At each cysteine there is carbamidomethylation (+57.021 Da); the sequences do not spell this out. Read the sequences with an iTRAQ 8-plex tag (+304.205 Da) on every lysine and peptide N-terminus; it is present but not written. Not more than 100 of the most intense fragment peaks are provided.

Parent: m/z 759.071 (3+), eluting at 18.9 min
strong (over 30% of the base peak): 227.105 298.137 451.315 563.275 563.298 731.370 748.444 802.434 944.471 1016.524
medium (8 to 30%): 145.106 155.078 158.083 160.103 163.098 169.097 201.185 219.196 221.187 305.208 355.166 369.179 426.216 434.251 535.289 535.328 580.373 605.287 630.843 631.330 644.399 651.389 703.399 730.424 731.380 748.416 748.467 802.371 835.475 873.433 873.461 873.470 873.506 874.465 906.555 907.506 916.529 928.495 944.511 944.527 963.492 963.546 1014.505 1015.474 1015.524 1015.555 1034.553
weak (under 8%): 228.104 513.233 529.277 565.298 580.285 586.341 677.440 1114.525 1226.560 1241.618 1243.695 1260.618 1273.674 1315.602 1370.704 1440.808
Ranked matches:
* EEPAAAAAPEAGASPAEK 99%
Elemental formula: C84[13C]14H159N25[15N]2O34
Theoretical neutral mass: 2274.1953 Da
Bond coverage: 13 of 17
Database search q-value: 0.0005
Taxon: Felis catus
Matched peaks: 298.137 internal-EPA, 305.208 intact tag, 434.251 b1, 451.315 y1, 535.289 a2, 563.298 b2, 630.843 y10 2+, 651.389 y3, 730.424 y4-H2O, 731.380 b4, 748.444 y4, 802.434 b5, 835.475 y5, 873.461 b6, 944.511 b7, 963.546 y7, 1015.524 b8, 1034.553 y8, 1241.618 b10

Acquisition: This one is from Felis catus. Sample details: time: 7 days post-infection. The protease used was trypsin. Data acquired on TripleTOF 5600.